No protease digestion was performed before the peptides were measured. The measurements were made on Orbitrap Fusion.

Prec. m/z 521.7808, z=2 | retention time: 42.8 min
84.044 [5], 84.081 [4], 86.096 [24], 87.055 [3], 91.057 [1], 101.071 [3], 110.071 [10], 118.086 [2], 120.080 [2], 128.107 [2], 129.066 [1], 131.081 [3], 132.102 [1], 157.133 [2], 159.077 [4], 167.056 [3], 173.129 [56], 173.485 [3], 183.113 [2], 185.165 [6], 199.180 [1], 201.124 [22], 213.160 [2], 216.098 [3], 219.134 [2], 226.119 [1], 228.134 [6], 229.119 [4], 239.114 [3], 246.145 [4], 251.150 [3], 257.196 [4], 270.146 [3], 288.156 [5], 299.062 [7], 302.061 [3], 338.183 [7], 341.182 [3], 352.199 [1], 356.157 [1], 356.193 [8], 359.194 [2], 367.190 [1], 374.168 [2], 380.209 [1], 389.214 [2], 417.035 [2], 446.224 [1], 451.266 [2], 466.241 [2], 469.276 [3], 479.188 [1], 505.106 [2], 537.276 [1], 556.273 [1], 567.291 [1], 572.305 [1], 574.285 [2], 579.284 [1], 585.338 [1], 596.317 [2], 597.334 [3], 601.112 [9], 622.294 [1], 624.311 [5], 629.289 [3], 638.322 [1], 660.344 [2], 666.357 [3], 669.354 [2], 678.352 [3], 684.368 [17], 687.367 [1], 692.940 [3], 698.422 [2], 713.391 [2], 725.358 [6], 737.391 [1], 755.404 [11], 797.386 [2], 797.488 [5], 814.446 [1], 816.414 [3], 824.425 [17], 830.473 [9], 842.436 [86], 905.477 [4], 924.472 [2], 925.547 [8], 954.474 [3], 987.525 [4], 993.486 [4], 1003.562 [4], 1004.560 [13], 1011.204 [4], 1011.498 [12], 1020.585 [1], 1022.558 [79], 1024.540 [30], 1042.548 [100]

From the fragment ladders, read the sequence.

A neutral mass of 1041.547 Da follows from the precursor at m/z 521.7808 with charge 2+.

y series (read from the C-terminus; start 19.018, water plus a proton):
y1 118.086: +99.068 = V
y2 219.134: +101.048 = T
y3 356.193: +137.059 = H
y4 469.276: +113.083 = L/I
y5 597.334: +128.058 = Q
y6 684.368: +87.034 = S
y7 755.404: +71.036 = A
y8 842.436: +87.032 = S
Remainder from the last y ion to MH+: 200.12 = a gap consistent with L/I + S, or T + V

b series, read from the N-terminus, beginning at a proton (1.007):
b2 201.124: +200.117 = a gap consistent with L/I + S, or T + V
b3 288.156: +87.032 = S
b4 359.194: +71.038 = A
b5 446.224: +87.030 = S
b6 574.285: +128.061 = Q
b7 687.367: +113.082 = L/I
b8 824.425: +137.058 = H
What remains between the final b ion and the whole peptide (MH+, less water)? 200.12 = a gap consistent with L/I + S, or T + V

From these steps alone: {200.117}SASQLHTV. L stands for leucine or isoleucine, which have the same mass.

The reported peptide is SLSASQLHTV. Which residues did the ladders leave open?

200.117 Da is SL, whose residues add up to 200.116.
Its calculated mass is 1041.545 Da, and the precursor gives 1041.547.

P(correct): 0.99
Interpreted peaks:
- precursor, 1042.548
- y8, 842.436
- a2, 173.129
- immonium L/I, 86.096
- b2, 201.124
- b8, 824.425
- y6, 684.368
- y7, 755.404
- immonium H, 110.071
- y3, 356.193
- y3-H2O, 338.183
- immonium Q-NH3, 84.044
- b3, 288.156
- internal SA, 159.077
- immonium Q, 101.071
- internal SQ, 216.098
- y5, 597.334
- internal SA-CO, 131.081
- internal HT, 239.114
- y4, 469.276
- internal LH, 251.150
- b4-H2O, 341.182
- y6-H2O, 666.357
- b3-H2O, 270.146
- y2, 219.134
- b2-H2O, 183.113
- y4-H2O, 451.266
- b7-H2O, 669.354
- b4, 359.194
- y1, 118.086
- internal SASQ, 374.168
- b6, 574.285
- internal SQLH, 466.241
- b7, 687.367
- b6-H2O, 556.273
- b5, 446.224
- internal LHT, 352.199
- y7-H2O, 737.391